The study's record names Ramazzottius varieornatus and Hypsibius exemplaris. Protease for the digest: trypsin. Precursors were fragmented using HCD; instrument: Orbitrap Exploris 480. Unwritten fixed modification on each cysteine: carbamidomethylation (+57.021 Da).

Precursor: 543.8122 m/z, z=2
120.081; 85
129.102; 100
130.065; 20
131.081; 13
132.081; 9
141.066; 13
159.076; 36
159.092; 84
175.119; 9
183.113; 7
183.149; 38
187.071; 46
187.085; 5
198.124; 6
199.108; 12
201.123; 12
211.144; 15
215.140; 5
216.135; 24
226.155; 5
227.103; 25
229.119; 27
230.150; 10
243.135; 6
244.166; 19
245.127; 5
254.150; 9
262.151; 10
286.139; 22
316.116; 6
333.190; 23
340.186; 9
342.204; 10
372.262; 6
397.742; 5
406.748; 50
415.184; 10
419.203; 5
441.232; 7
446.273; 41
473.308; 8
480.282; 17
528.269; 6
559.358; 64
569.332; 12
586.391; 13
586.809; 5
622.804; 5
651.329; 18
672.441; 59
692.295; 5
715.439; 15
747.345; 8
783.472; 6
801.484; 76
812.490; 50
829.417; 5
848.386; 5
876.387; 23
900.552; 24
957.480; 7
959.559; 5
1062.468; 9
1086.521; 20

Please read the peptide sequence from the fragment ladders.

The neutral mass calculated from the precursor m/z 543.8122 and charge 2+ is 1085.610 Da.

Stepping through the y ions from the C-terminus, beginning from water plus a proton (19.018):
y1 175.119: +156.101 = R
y2 262.151: +87.032 = S
y3 333.190: +71.039 = A
y4 446.273: +113.083 = L/I
y5 559.358: +113.085 = L/I
y6 672.441: +113.083 = L/I
y7 801.484: +129.043 = E
y8 900.552: +99.068 = V
MH+ exceeds the last y ion by 186.07, corresponding to tentatively W, or A + D, or E + G, order unknown

From the N-terminus, the b series, with one proton (1.007) as its origin:
b ion 187.071: +186.064 = tentatively W, or A + D, or E + G, order unknown
b ion 286.139: +99.068 = V
b ion 415.184: +129.045 = E
b ion 528.269: +113.085 = L/I

The steps fix <gap 186.064>VELLLASR, where a mass stands for residues that they leave open. L stands for leucine or isoleucine, which have the same mass.

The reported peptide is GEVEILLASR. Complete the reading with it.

The gap of 186.064 is GE, calculated 186.064.
Peptide mass: 1085.608 Da (calculated).

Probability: 99%
Peaks accounted for: 159.076 [a2], 175.119 [y1], 187.071 [b2], 245.127 [y2-NH3], 262.151 [y2], 286.139 [b3], 333.190 [y3], 342.204 [internal VEI], 415.184 [b4], 446.273 [y4], 528.269 [b5], 559.358 [y5], 672.441 [y6], 783.472 [y7-H2O], 801.484 [y7], 900.552 [y8]